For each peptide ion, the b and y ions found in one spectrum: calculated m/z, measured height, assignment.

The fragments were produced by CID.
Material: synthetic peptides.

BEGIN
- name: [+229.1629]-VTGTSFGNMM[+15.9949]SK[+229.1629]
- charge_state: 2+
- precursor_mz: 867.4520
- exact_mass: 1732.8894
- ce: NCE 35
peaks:
329.239=100 = b1
376.276=67 = y1
430.286=33 = b2
463.308=33 = y2
588.355=33 = b4
675.387=67 = b5
703.336=100 = y11^2
822.456=33 = b6
912.448=33 = y6
993.520=33 = b8
1059.516=67 = y7
1146.548=33 = y8
1405.665=67 = y11
END

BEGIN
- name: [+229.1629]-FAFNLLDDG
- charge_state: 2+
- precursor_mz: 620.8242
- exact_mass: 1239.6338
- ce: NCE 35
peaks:
191.066=7 = y2
306.093=29 = y3
377.239=2 = b1
419.177=29 = y4
448.276=17 = b2
532.261=15 = y5
595.344=34 = b3
646.304=10 = y6
709.387=32 = b4
793.373=5 = y7
822.471=100 = b5
935.555=95 = b6
1050.582=34 = b7
END

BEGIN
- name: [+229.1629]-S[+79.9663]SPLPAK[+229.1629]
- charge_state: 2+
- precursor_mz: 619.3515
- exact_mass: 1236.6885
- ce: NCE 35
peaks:
376.276=28 = y1
377.755=3 = y5^2
397.169=39 = b1
447.313=3 = y2
484.201=15 = b2
544.366=81 = y3
581.253=12 = b3
657.450=14 = y4
694.337=35 = b4
754.502=100 = y5
841.534=70 = y6
862.427=11 = b6
END

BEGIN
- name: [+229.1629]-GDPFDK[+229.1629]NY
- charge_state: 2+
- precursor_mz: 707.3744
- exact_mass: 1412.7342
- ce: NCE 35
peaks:
287.192=4 = b1
402.219=90 = b2
506.769=1 = y6^2
559.816=9 = b6^2
616.837=30 = b7^2
646.340=6 = b4
653.382=54 = y3
761.367=51 = b5
768.409=4 = y4
915.477=1 = y5
1012.530=100 = y6
1127.557=1 = y7
END

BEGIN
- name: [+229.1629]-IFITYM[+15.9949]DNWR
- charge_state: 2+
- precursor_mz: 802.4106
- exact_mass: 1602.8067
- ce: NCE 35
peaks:
343.254=32 = b1
361.198=9 = y2
475.241=100 = y3
490.323=34 = b2
557.753=1 = y8^2
590.268=10 = y4
603.407=36 = b3
631.287=1 = y9^2
704.454=25 = b4
737.304=4 = y5
867.518=12 = b5
900.367=10 = y6
1001.415=25 = y7
1014.553=7 = b6
1114.499=19 = y8
1129.580=60 = b7
1243.623=11 = b8
1261.567=38 = y9
1429.702=4 = b9
END

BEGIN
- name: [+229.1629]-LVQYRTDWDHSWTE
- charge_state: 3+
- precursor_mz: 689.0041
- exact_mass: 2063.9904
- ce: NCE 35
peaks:
249.108=7 = y2
343.254=6 = b1
387.656=3 = y6^2
435.187=3 = y3
442.323=1 = b2
445.276=4 = b5^2
495.800=1 = b6^2
522.219=3 = y4
538.209=47 = y8^2
553.314=50 = b7^2
570.381=3 = b3
588.733=4 = y9^2
646.353=26 = b8^2
659.278=11 = y5
666.784=18 = y10^2
703.867=100 = b9^2
733.445=1 = b4
772.396=89 = b10^2
774.305=6 = y6
812.345=1 = y12^2
815.912=88 = b11^2
861.879=3 = y13^2
889.546=3 = b5
908.952=32 = b12^2
959.476=14 = b13^2
960.385=10 = y7
1105.620=3 = b7
1406.727=1 = b9
END

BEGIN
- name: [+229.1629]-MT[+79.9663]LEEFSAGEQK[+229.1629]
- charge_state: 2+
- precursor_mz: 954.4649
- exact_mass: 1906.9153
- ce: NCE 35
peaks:
361.211=10 = b1
376.276=31 = y1
504.334=20 = y2
542.225=15 = b2
562.793=2 = y8^2
627.314=3 = y9^2
633.377=6 = y3
655.309=11 = b3
683.856=6 = y10^2
690.398=43 = y4
761.435=24 = y5
774.363=2 = y11^2
784.351=32 = b4
848.468=41 = y6
913.394=41 = b5
995.536=48 = y7
1060.462=20 = b6
1124.578=44 = y8
1218.531=4 = b8
1253.621=51 = y9
1275.553=2 = b9
1366.705=100 = y10
1404.596=9 = b10
1532.654=11 = b11
1547.719=3 = y11
END

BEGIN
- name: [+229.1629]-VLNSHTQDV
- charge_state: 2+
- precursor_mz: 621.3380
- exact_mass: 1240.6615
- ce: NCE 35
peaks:
329.239=2 = b1
343.659=2 = y6^2
361.172=2 = y3
390.732=6 = b5^2
441.256=16 = b6^2
442.323=6 = b2
462.219=4 = y4
505.285=30 = b7^2
556.366=4 = b3
562.799=100 = b8^2
599.278=5 = y5
643.398=6 = b4
686.310=1 = y6
780.457=19 = b5
881.504=12 = b6
913.437=1 = y8
END

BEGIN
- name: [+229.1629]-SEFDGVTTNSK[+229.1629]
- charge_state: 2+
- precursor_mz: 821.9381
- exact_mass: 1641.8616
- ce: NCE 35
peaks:
317.202=3 = b1
376.276=5 = y1
446.245=11 = b2
463.308=8 = y2
577.351=8 = y3
593.313=5 = b3
678.398=10 = y4
708.340=100 = b4
765.362=10 = b5
779.446=28 = y5
864.430=16 = b6
878.514=4 = y6
935.536=87 = y7
965.478=4 = b7
1050.563=10 = y8
1066.525=2 = b8
1180.568=5 = b9
1197.631=12 = y9
1267.600=2 = b10
1326.674=3 = y10
END

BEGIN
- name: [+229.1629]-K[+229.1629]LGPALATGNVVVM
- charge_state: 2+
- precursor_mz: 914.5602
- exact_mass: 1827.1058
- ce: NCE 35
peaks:
555.376=2 = b7^2
587.428=4 = b1
605.900=4 = b8^2
634.411=5 = b9^2
691.432=53 = b10^2
700.512=3 = b2
719.376=3 = y7
740.966=93 = b11^2
757.534=2 = b3
790.500=100 = b12^2
925.624=2 = b5
1038.708=3 = b6
1109.745=4 = b7
1210.792=1 = b8
END

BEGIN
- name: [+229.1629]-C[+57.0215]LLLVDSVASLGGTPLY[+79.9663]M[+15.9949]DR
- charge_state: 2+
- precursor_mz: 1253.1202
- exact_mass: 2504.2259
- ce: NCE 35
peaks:
390.201=5 = b1
437.181=2 = y3
503.285=10 = b2
616.369=24 = b3
653.281=2 = y11^2
680.211=5 = y4
688.799=2 = y12^2
729.453=46 = b4
738.334=1 = y13^2
781.850=3 = y14^2
793.295=3 = y5
828.521=45 = b5
839.363=2 = y15^2
888.897=6 = y16^2
890.348=33 = y6
943.548=100 = b6
945.439=14 = y17^2
991.395=15 = y7
1030.580=19 = b7
1048.417=22 = y8
1058.523=7 = y19^2
1105.438=44 = y9
1129.649=37 = b8
1200.686=63 = b9
1218.522=33 = y10
1287.718=35 = b10
1305.554=34 = y11
1376.592=26 = y12
1400.802=5 = b11
1457.823=27 = b12
1475.660=7 = y13
1514.845=7 = b13
1562.692=54 = y14
1615.893=26 = b14
1677.719=18 = y15
1712.945=2 = b15
1776.787=3 = y16
1826.030=4 = b16
1889.871=9 = y17
END

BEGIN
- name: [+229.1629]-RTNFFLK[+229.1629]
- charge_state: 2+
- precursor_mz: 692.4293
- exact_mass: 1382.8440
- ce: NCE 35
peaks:
376.276=100 = y1
386.271=22 = b1
448.253=5 = b5^2
487.319=4 = b2
489.360=27 = y2
499.797=1 = y6^2
504.795=11 = b6^2
601.362=12 = b3
636.428=30 = y3
748.430=9 = b4
783.497=22 = y4
895.499=17 = b5
897.540=22 = y5
998.587=68 = y6
1008.583=83 = b6
END